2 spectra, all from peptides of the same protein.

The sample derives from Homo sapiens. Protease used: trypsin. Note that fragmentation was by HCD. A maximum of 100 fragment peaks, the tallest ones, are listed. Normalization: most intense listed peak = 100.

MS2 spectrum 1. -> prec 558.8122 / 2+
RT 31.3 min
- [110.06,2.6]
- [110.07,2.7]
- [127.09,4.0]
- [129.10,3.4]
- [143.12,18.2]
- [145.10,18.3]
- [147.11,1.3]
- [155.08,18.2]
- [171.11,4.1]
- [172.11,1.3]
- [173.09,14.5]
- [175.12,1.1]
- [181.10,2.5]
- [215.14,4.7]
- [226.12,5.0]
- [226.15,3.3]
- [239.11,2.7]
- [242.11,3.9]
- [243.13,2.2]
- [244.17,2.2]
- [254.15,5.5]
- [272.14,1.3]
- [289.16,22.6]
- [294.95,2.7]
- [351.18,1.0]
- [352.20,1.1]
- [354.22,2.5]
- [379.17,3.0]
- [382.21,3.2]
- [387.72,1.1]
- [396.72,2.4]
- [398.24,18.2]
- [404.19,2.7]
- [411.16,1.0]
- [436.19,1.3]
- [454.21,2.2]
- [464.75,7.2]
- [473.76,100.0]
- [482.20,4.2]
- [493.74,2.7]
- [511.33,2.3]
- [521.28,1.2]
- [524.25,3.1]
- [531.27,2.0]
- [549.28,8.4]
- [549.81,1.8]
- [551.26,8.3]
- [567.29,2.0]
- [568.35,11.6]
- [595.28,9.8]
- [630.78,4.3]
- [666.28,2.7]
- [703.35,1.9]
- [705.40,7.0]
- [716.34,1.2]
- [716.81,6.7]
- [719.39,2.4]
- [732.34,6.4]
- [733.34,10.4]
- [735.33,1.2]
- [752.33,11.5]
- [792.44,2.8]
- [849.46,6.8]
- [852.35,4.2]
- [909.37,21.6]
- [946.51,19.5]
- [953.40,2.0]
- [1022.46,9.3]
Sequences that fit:
#1 GIPGSHGLPGPK (99%)
Peak identities:
* 473.76 = y10^2+
* 946.51 = y10
* 155.08 = internal PG
* 398.24 = y4
* 143.12 = a2
* 568.35 = y6
* 549.28 = b6
* 464.75 = y10-H2O^2+
* 705.40 = y7
* 849.46 = y9
* 171.11 = b2
* 127.09 = internal PG-CO
* 242.11 = internal PGS
* 129.10 = y1-H2O
* 226.15 = y2-H2O
* 379.17 = internal PGSH
* 792.44 = y8
* 110.07 = immonium H
* 396.72 = y8^2+
* 719.39 = b8
* 511.33 = y5
* 244.17 = y2
* 531.27 = b6-H2O
* 549.81 = parent-H2O^2+
* 147.11 = y1
* 436.19 = internal PGSHG
* 521.28 = a6
* 387.72 = y8-H2O^2+

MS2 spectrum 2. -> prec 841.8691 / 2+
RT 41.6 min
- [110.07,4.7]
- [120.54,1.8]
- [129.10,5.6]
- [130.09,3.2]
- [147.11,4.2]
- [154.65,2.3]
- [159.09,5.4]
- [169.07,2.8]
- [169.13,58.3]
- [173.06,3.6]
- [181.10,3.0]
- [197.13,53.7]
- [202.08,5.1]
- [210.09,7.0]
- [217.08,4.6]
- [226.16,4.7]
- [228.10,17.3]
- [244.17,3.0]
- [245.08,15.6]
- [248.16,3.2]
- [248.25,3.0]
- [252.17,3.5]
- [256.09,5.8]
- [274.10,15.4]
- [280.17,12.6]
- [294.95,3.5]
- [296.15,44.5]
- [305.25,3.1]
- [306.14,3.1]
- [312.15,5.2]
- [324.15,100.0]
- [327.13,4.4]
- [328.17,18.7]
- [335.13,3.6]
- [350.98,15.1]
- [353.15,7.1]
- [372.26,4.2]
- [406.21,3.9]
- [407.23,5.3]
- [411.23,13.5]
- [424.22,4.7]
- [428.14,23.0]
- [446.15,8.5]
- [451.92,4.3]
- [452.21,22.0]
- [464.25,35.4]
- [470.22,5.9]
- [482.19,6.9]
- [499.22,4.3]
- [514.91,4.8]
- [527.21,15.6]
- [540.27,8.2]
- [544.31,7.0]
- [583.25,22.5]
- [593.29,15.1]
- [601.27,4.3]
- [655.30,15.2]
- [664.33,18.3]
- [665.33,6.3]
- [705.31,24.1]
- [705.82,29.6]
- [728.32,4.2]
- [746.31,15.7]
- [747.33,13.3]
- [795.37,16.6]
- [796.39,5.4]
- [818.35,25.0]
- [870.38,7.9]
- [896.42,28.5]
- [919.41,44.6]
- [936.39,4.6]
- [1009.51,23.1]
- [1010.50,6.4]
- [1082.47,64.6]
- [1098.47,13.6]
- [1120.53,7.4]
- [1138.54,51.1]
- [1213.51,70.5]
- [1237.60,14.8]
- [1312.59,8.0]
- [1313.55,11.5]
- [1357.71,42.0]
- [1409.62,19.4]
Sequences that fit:
#1 N[+0.9840]GTPVMYTYDEYTK (99%)
Peak identities:
* 1213.51 = y9
* 1082.47 = y8
* 919.41 = y7
* 705.82 = y11^2+ isotope
* 818.35 = y6
* 705.31 = y11^2+
* 583.25 = b6-H2O
* 452.21 = b5-H2O
* 1409.62 = y11
* 328.17 = internal PVM
* 746.31 = b7-H2O
* 274.10 = b3
* 655.30 = y5
* 411.23 = y3
* 747.33 = y12-NH3^2+
* 540.27 = y4
* 1312.59 = y10
* 353.15 = b4-H2O
* 470.22 = b5
* 256.09 = b3-H2O
* 129.10 = y1-H2O
* 601.27 = b6
* 147.11 = y1
* 173.06 = b2
* 130.09 = y1-NH3
* 248.16 = y2

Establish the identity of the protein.
Collagen alpha-1(X) chain (COL10A1, Q03692).

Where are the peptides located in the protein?
GIPGSHGLPGPK (350-361), NGTPVMYTYDEYTK (617-630).

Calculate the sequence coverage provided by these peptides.
Residues covered: 26; residues in the protein: 680; coverage: 4%.